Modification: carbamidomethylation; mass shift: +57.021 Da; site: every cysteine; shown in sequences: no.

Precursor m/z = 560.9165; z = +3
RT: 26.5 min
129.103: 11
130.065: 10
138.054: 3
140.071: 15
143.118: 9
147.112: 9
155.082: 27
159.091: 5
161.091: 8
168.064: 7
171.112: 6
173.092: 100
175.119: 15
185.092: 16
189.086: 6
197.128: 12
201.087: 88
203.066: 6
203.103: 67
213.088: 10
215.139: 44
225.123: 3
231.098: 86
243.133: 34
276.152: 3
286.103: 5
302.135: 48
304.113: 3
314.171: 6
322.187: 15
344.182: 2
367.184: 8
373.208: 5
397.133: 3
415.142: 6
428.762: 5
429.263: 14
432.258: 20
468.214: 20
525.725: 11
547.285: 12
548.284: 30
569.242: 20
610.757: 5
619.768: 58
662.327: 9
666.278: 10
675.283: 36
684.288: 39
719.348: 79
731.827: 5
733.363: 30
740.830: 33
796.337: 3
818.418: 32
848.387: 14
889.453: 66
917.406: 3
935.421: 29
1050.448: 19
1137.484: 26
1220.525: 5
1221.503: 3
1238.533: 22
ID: AEIETSDSDWDREK (confidence 0.99)
Chemical formula: C69H105N19O30 | Calculated mass: 1679.7275 Da | Cleavages seen: 12 of 13 | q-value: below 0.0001 | Protein: Chaperonin GroEL 1 (groEL1, Q0RRL9) | Location: 349-362 | Organism: Frankia alni | Measured neutral mass: 1679.728 Da
Explained peaks: [(173.09, "a2"), (201.09, "b2"), (231.10, "int. ET"), (203.10, "int. ET-CO"), (619.77, "y10++"), (215.14, "int. EI-CO"), (684.29, "y11++"), (675.28, "y11-H2O++"), (243.13, "int. EI"), (740.83, "y12++"), (733.36, "y5"), (935.42, "y7"), (1137.48, "y9"), (1238.53, "y10"), (432.26, "y3"), (569.24, "y9++"), (468.21, "y7++"), (1050.45, "y8"), (848.39, "y6"), (547.29, "y4"), (129.10, "y1-H2O"), (525.73, "y8++"), (213.09, "int. ET-H2O"), (147.11, "y1"), (367.18, "y5++"), (161.09, "int. TS-CO"), (189.09, "int. TS"), (203.07, "int. SD"), (314.17, "b3"), (731.83, "y12-H2O++"), (286.10, "int. TSD-H2O"), (159.09, "W immonium"), (610.76, "y10-H2O++"), (1220.53, "y10-H2O"), (225.12, "int. EI-H2O"), (1221.50, "y10-NH3"), (276.15, "y2"), (304.11, "int. TSD"), (796.34, "y13-H2O++"), (917.41, "y7-H2O"), (344.18, "int. IET")]

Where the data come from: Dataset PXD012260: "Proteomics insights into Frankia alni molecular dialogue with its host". The sample was obtained from Frankia alni ACN14a. Sample details: strain: ACN14a. The proteins had been digested by trypsin. Acquisition instrument: Q Exactive.